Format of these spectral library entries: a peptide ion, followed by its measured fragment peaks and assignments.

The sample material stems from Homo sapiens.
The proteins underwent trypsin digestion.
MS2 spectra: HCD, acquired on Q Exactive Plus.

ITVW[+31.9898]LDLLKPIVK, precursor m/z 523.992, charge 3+
#1 456.318 [100] "y4"
#2 173.128 [87]
#3 187.144 [68] "a2"
#4 129.102 [66] "y1-H2O"
#5 147.113 [53] "y1"
#6 925.609 [46] "y8"
#7 419.192 [38] "TVW[+31.9898] internal"
#8 142.123 [36]
#9 201.123 [36]
#10 120.081 [35]
#11 174.055 [34]
#12 246.181 [33] "y2"
#13 318.144 [33]
#14 130.086 [32] "y1-NH3"
#15 1038.692 [30] "y9"
#16 215.139 [30] "b2"
#17 447.187 [29] "W[+31.9898]LD internal"
#18 584.417 [27] "y5"
#19 110.072 [26]
#20 263.139 [26]
#21 810.580 [23] "y7"
#22 197.128 [23] "b2-H2O"
#23 697.499 [23] "y6"
#24 628.886 [21] "y10++"
#25 211.144 [18]
#26 1256.759 [18] "y10"
#27 136.076 [18]
#28 560.272 [17] "W[+31.9898]LDL internal"
#29 342.203 [15] "LDL internal"
#30 117.102 [15]
#31 183.149 [14]
#32 304.163 [14]
#33 438.304 [12] "y4-H2O"
#34 183.113 [12]
#35 175.119 [12]
#36 678.415 [11] "y11++"
#37 310.212 [11] "PIV internal"
#38 202.050 [11]
#39 339.239 [10] "LKP internal"
#40 199.180 [10]
#41 620.367 [9] "y10-NH3++"
#42 191.082 [9]
#43 159.092 [9] "imm. W"
#44 146.060 [9]
#45 101.071 [9]
#46 332.160 [8]
#47 546.253 [7] "VW[+31.9898]LD internal"
#48 532.275 [7] "b4"
#49 463.310 [7] "y8++"
#50 287.139 [7]
#51 728.938 [7] "y12++"
#52 519.846 [7] "y9++"
#53 242.186 [7]
#54 613.366 [6]
#55 229.118 [6]
#56 455.291 [6]
#57 290.149 [6]
#58 1239.719 [6] "y10-NH3"
#59 629.291 [6]
#60 152.107 [6]
#61 659.336 [6]
#62 233.164 [5]
#63 429.175 [5]
#64 673.356 [5]
#65 772.423 [5]
#66 129.093 [5]
#67 393.280 [5]
#68 401.184 [5] "TVW[+31.9898]-H2O internal"
#69 169.133 [5]
#70 742.377 [5] "b6-H2O"
#71 787.402 [5]
#72 130.066 [5]
#73 872.483 [5]
#74 125.107 [5]
#75 120.045 [5]
#76 181.159 [5]
#77 647.303 [5]
#78 1240.740 [5]
#79 262.165 [5]
#80 115.087 [5]
#81 566.400 [5]
#82 367.234 [4]
#83 143.117 [4]
#84 269.130 [4]
#85 157.134 [4]
#86 369.259 [4]
#87 209.103 [4]
#88 1111.641 [4]
#89 1110.654 [4]
#90 641.318 [4]
#91 793.511 [4]
#92 228.171 [4] "y2-H2O"
#93 158.091 [4]
#94 104.053 [4]
#95 163.086 [4]
#96 260.197 [4]
#97 409.278 [4]
#98 479.232 [4]
#99 1198.329 [4]
#100 662.623 [4]
Assignment confidence: 90%